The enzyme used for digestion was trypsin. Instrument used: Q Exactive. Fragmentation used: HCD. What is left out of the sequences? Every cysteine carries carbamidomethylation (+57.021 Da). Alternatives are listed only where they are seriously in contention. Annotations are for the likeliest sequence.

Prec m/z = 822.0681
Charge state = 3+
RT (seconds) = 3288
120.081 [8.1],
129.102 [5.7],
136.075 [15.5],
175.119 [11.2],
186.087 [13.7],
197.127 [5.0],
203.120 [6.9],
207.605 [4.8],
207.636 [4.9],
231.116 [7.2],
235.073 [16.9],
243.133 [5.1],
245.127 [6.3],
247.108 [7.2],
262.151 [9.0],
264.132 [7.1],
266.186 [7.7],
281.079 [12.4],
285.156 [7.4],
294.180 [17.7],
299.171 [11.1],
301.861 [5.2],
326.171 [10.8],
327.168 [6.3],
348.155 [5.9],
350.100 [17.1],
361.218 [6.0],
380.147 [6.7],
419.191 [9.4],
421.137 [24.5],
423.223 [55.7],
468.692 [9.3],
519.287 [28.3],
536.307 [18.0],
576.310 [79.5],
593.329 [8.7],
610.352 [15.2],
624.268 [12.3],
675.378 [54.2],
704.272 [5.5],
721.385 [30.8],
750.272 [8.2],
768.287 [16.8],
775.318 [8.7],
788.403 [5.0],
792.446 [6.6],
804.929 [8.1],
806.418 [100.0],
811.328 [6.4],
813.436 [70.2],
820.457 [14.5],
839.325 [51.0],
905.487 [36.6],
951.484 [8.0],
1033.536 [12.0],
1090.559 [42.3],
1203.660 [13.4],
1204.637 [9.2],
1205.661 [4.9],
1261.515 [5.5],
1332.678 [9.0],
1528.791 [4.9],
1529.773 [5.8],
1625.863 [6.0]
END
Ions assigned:
y_1: 175.119
y_2: 262.151
y_3: 361.218
y_5: 519.287
y_6: 576.310
y_7: 675.378
y_8: 806.418
y_9: 905.487
y_10: 1033.536
y_11: 1090.559
y_12: 1203.660
y_13: 1332.678
y_16: 1625.863
y_16^2+: 813.436
b_2: 235.073
b_3: 350.100
b_4: 421.137
b_7: 768.287
b_8: 839.325
y_2-NH3: 245.127
y_8-H2O: 788.403
y_12-H2O^2+: 593.329
y_16-NH3^2+: 804.929
b_7-H2O: 750.272
a_8: 811.328
GQ internal: 186.087
PV internal: 197.127
VM-CO internal: 203.120
VM internal: 231.116
EI internal: 243.133
GQV internal: 285.156
PPV internal: 294.180
IGQ internal: 299.171
PVE internal: 326.171
PSY internal: 348.155
APSY internal: 419.191
PPVE internal: 423.223
PPVEI internal: 536.307
imm Y: 136.075
First choice: M[+15.9949]SDAPSYAPPVEIGQVMVGGTVSR
ID confidence: very high
Could also be: none in contention
PTMs: oxidation on M1 | Molecular formula: C105H170N28O36S2 | Calculated mass: 2463.1774 Da | Intensity explained: 79% | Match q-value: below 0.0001 | Neutral mass: 2463.182 Da | Stretches of unproven order: M1-S2, P5-Y7, P9-V11, G20-T21